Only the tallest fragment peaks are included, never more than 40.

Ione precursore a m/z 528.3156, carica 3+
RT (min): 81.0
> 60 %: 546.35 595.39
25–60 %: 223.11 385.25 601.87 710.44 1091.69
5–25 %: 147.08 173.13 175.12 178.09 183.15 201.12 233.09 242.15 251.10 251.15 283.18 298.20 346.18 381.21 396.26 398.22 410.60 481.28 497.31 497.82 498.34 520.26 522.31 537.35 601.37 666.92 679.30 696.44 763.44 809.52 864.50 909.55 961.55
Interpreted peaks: 175.12: y1 +R, 385.25: y3 +PL, 498.34: y4 +L, 595.39: y5 +P, 298.20: y5^2, 696.44: y6 +T, 809.52: y7 +L, 497.82: y8^2 +K[+57.0215], 1091.69: y9 +P, 546.35: y9^2, 666.92: y11^2 +LQ, 710.44: y12^2 +S, 251.10: b2 +YS, 396.26: y7-H2O^2, 537.35: y9-H2O^2, 601.37: y10-H2O^2, 601.87: y10-NH3^2, 233.09: b2-H2O, 346.18: b3-H2O, 223.11: a2, 522.31: parent-H2O^3, 173.13: SL-CO internal, 201.12: SL internal, 242.15: LQ internal, 283.18: PK[+57.0215] internal, 497.31: PK[+57.0215]LT internal
Plausible peptides: {"YSLQPK[+57.0215]LTPLPLR": "90%"}
Modified residues: carbamidomethylation on K6; Formula: C74H123N19O19; Precursor error: +0.4 ppm; Explained intensity: 83%; Backbone bonds with an ion: 10 of 12; Observed mass: 1581.925 Da; Stretches of unproven order: L3-Q4, P11-L12

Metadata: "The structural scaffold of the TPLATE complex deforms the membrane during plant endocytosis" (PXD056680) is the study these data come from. The sample was prepared from Arabidopsis thaliana. Cleaved with trypsin.